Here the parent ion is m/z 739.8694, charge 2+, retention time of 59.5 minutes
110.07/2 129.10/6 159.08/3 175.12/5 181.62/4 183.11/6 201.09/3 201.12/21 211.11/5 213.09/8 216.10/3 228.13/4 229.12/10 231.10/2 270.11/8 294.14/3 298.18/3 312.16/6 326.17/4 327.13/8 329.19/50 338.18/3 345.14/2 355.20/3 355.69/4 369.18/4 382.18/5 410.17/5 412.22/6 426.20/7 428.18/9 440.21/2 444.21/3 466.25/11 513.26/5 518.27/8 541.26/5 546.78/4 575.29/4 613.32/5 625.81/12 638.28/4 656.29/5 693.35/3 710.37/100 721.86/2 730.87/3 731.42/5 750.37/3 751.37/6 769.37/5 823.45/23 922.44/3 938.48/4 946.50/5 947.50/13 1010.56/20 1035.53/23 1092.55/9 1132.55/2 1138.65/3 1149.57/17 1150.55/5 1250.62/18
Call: EVTGGPDIPFHPGR (confidence 99%)
Formula: C66H99N19O20 | Theoretical neutral mass: 1477.7314 Da | Error: -4.8 ppm | Share of listed intensity explained: 77% | Measured neutral mass: 1477.724 Da | Peptide ends: one end was not made by the enzyme | Residues whose order the peaks leave open: E1-V2, P12-G13
Identified fragments:
mz,ion
110.07,imm. H
159.08,int. TG
175.12,y1
201.12,a2
211.11,b2-H2O
213.09,int. PD
216.10,int. TGG
229.12,b2
270.11,int. GPD
312.16,b3-H2O
326.17,int. PDI
327.13,int. GGPD
329.19,y3
369.18,b4-H2O
382.18,int. PFH
426.20,b5-H2O
444.21,b5
466.25,y4
513.26,a6
518.27,y9++
541.26,b6
546.78,y10++
575.29,y11++
613.32,y5
625.81,y12++
638.28,b7-H2O
656.29,b7
693.35,y6-NH3
710.37,y6
730.87,parent-H2O++
769.37,b8
823.45,y7
938.48,y8
1035.53,y9
1092.55,y10
1132.55,b11-H2O
1149.57,y11
1150.55,b11
1250.62,y12

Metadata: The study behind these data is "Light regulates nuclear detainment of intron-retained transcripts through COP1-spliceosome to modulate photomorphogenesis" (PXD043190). Species of origin: Arabidopsis thaliana. Experimental condition: genotype: DCS2 overexpression (YFP tag); treatment: immunoprecipitation bait DCS2 (YFP tag). The peptides come from proteins digested with trypsin. Spectra were recorded on Orbitrap Fusion using HCD fragmentation.